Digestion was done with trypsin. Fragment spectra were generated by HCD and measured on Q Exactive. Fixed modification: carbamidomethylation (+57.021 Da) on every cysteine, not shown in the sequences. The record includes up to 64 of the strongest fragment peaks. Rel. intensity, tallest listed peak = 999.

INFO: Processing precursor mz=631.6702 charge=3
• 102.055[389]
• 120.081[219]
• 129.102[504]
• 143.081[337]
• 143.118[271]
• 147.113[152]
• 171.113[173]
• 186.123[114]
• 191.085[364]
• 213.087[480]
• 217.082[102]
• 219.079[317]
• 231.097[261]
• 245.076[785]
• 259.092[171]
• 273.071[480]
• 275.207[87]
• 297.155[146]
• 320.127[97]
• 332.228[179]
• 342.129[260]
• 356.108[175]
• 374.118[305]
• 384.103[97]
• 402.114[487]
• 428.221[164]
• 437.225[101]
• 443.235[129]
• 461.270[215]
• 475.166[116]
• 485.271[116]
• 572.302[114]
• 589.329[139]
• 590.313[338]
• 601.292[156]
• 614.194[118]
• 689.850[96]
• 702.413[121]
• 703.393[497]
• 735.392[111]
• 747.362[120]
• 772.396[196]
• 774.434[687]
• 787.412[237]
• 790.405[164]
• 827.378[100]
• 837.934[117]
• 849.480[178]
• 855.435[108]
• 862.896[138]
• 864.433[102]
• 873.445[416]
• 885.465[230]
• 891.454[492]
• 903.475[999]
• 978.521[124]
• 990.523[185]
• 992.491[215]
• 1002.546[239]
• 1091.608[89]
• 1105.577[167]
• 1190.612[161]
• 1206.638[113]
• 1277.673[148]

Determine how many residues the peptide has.
17 residues.

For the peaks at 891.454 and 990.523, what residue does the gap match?
That is a gap of 99.069, so it matches valine (V) (residue mass 99.068).

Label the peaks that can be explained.
| m/z | ion |
|---|---|
| 147.11 | y1 |
| 275.21 | y2 |
| 332.23 | y3 |
| 461.27 | y4 |
| 590.31 | y5 |
| 703.39 | y6 |
| 774.43 | y7 |
| 903.48 | y8 |
| 1002.55 | y9 |
| 485.27 | b4 |
| 790.41 | b7 |
| 891.45 | b8 |
| 990.52 | b9 |
| 1190.61 | b11 |
| 129.10 | y1-18 |
| 572.30 | y5-18 |
| 885.47 | y8-18 |
| 443.24 | y8-18^2 |
| 772.40 | b7-18 |
| 873.45 | b8-18 |
| 437.23 | b8-18^2 |
| 102.06 | immonium E |
| 120.08 | immonium F |

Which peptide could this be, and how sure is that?
KLQDFASTVEALEEGKK (near certain)
Another precursor seems to contribute: AVACDCLLQEHFYLR [z=3] - b2 171.11, y5 735.39, y6 864.43, y7 992.49, y8 1105.58